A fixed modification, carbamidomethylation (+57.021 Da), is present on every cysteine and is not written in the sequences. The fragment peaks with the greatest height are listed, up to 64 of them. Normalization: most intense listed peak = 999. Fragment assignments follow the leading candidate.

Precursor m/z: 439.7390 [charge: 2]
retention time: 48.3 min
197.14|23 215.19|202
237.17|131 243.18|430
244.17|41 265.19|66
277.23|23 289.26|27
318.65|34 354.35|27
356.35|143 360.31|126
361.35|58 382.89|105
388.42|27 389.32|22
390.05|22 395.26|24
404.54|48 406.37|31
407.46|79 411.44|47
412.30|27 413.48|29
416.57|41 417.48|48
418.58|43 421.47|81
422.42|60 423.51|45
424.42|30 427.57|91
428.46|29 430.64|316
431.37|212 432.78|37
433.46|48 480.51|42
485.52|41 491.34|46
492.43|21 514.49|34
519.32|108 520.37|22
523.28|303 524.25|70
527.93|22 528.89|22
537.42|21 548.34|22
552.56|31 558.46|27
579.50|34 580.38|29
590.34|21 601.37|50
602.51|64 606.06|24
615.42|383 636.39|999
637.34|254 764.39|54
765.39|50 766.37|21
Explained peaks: 636.39 -> y5+ | 243.18 -> b2+ | 430.64 -> precursor-H2O++ | 523.28 -> y4+ | 637.34 -> y5+ M+1 | 215.19 -> a2+ | 356.35 -> b3+ | 360.31 -> y3+ | 519.32 -> b4+ | 524.25 -> y4+ M+1 | 289.26 -> y2+ | 520.37 -> b4+ M+1 | 590.34 -> b5+
Rank 1: LELYANR (confidence 0.95)
Calculated mass: 877.4658 Da
Mass error: -2.6 ppm
Explained intensity: 53%
Cleavages seen: 4 of 6
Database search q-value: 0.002
Precursor neutral mass: 877.463 Da
Residues whose order the peaks leave open: L1-E2, N6-R7

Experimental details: Sample organism: Magallana gigas. Experimental condition: material: gill mitochondria; extract: phosphoprotein-enriched mitochondrial proteins. The proteins were cleaved with trypsin. Fragmentation technique: CID. Expect fragment mass errors of up to 0.5 m/z.